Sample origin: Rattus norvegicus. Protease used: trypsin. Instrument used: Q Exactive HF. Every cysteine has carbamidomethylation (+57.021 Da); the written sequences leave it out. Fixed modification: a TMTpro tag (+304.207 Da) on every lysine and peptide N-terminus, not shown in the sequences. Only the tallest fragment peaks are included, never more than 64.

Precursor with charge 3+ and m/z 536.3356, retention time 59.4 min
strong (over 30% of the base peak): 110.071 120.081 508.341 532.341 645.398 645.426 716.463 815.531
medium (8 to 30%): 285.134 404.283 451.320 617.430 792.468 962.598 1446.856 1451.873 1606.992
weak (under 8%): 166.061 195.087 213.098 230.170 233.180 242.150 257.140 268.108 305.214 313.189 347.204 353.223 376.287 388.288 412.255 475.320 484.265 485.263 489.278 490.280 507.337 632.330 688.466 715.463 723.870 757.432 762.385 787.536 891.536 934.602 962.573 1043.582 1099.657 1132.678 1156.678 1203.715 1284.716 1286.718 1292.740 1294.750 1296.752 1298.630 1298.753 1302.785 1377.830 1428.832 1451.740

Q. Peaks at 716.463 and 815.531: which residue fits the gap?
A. Observed difference: 99.068. Matching residue: valine (V). Residue mass: 99.068.

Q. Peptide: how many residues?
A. Its length is 10 residues.

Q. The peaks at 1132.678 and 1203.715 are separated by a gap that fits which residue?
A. Gap 71.037: alanine (A), residue mass 71.037.

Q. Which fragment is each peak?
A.
m/z 451.320: y1
m/z 508.341: y2
m/z 645.398: y3
m/z 792.468: y4
m/z 891.536: y5
m/z 962.573: y6
m/z 1132.678: y8
m/z 1203.715: y9
m/z 404.283: b1
m/z 475.320: b2
m/z 532.341: b3
m/z 645.426: b4
m/z 716.463: b5
m/z 815.531: b6
m/z 962.598: b7
m/z 1099.657: b8
m/z 1156.678: b9
m/z 376.287: a1
m/z 617.430: a4
m/z 688.466: a5
m/z 787.536: a6
m/z 934.602: a7
m/z 1606.992: precursor
m/z 195.087: int. HG
m/z 242.150: int. AGL
m/z 257.140: int. FH-CO
m/z 285.134: int. FH
m/z 313.189: int. AGLA
m/z 110.071: Imm-H
m/z 120.081: Imm-F
m/z 305.214: whole tag

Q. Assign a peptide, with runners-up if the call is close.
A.
  VAGLAVFHGK (near certain, 99%)